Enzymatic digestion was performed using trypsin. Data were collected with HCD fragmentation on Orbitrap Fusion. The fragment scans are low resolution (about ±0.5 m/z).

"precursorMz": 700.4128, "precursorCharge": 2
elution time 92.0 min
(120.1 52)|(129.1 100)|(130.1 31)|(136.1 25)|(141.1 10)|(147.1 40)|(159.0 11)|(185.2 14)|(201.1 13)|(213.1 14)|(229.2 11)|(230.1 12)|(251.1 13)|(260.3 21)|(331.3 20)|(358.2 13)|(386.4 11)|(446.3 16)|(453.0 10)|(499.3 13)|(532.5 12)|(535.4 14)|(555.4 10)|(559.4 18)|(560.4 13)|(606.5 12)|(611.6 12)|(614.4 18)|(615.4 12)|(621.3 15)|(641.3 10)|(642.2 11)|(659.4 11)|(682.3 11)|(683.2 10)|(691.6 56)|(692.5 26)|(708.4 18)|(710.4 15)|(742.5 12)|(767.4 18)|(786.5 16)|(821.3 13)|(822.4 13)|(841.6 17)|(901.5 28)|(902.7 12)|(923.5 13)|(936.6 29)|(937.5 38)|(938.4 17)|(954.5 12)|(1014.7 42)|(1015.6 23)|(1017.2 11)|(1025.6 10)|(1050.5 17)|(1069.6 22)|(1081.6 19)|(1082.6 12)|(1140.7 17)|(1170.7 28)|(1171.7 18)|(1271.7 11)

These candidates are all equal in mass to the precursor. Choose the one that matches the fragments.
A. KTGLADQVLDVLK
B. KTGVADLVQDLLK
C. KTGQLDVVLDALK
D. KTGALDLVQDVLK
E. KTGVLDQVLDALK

Option: E; peptide: KTGVLDQVLDALK. b and y ions matched to peaks: 7 for A, 9 for B, 14 for C, 7 for D and 20 for E.

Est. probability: 99%
Peak labels: 129.1 (y1-H2O), 147.1 (y1), 213.1 (b2-NH3), 230.1 (b2), 260.3 (y2), 331.3 (y3), 386.4 (b4), 446.3 (y4), 499.3 (b5), 559.4 (y5), 614.4 (b6), 691.6 (parent-H2O²⁺), 742.5 (b7), 786.5 (y7), 841.6 (b8), 901.5 (y8), 902.7 (y8 M+1), 936.6 (b9-H2O), 954.5 (b9), 1014.7 (y9), 1015.6 (y9 M+1), 1069.6 (b10), 1140.7 (b11), 1170.7 (y11), 1171.7 (y11 M+1), 1271.7 (y12)